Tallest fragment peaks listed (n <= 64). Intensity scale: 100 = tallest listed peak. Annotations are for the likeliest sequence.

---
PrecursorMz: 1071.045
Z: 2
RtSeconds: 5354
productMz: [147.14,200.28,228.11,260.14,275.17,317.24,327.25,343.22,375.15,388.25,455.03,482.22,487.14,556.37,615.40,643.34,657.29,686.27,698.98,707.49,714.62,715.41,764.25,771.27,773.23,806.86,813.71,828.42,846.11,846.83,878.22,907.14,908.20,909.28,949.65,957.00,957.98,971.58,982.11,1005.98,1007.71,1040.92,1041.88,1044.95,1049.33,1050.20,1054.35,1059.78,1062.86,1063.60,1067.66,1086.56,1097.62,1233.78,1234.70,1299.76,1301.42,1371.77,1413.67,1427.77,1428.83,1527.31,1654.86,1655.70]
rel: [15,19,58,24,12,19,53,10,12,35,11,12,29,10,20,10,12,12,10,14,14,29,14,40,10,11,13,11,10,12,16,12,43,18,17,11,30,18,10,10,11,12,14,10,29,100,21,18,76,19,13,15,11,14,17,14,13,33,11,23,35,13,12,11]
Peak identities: y1 +K = 147.14; y2 +L = 260.14; y3 +G = 317.24; y4 +A = 388.25; y6 +QV = 615.40; y9 +NEI = 971.58; y10 +D = 1086.56; y11 +F = 1233.78; y13 +GH = 1427.77; b2 +[Carbamyl]-AI = 228.11; b3 +V = 327.25; b7 = 771.27; b12 = 1413.67; b12++ = 707.49; a2 = 200.28; b4 or y5 = 487.14; a6 or y12++ = 686.27; y13++ or b6 = 714.62; y16++ or b8 = 908.20; y15 or b14 = 1654.86; prec-NH3++ = 1062.86
Ranked matches:
1. [Carbamyl]-AIVC[Carbamidomethyl]NIGHFDNEIQVAGLK, probability 90%
Mods: carbamylation on the N-terminus and carbamidomethylation on C4; Elemental formula: C93H149N27O29S; Theoretical neutral mass: 2140.0735 Da; Intensity explained: 44%; Bonds covered: 13 of 18; From protein: Adenosylhomocysteinase (ahcY, A9VYP7); Stretches of unproven order: A1-I2, C4-I6, N11-E12, Q14-V15

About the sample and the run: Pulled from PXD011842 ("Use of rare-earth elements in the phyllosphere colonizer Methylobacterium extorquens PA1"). This one is from Methylorubrum extorquens PA1. Protein digestion was performed with trypsin. The mass spectrometer used was Orbitrap Fusion, with HCD as the fragmentation method. Expect fragment mass errors of up to 0.5 m/z.